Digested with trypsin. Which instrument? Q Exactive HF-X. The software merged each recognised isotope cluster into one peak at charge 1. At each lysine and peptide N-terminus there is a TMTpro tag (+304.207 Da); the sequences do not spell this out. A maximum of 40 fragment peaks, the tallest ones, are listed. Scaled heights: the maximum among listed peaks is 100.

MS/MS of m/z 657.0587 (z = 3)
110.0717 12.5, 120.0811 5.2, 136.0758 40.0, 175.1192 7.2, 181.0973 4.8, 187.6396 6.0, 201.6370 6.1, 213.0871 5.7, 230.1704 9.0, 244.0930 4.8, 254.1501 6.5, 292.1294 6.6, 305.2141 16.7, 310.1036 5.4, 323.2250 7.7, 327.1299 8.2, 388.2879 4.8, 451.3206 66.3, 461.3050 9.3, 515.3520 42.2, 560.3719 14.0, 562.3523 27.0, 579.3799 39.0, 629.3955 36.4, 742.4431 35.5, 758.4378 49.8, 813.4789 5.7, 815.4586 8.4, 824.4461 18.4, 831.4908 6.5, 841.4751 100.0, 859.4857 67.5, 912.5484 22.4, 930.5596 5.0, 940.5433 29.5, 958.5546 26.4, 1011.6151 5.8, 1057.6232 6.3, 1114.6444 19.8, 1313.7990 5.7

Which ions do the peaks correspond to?
y1 (451.3206); y2 (579.3799); y3 (742.4431); y5 (912.5484); y6 (1011.6151); b2 (515.3520); b3 (629.3955); b4 (758.4378); b5 (859.4857); b6 (958.5546); b7 (1057.6232); b8 (1114.6444); y2-NH3 (562.3523); b5-H2O (841.4751); b6-H2O (940.5433); a5 (831.4908); a6 (930.5596); internal NE (244.0930); internal YQ (292.1294); imm(Y) (136.0758); cleaved tag (305.2141)

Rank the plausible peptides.
PLNETVVGLYQK, 99%

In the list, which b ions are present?
b2, b3, b4, b5, b6, b7 and b8.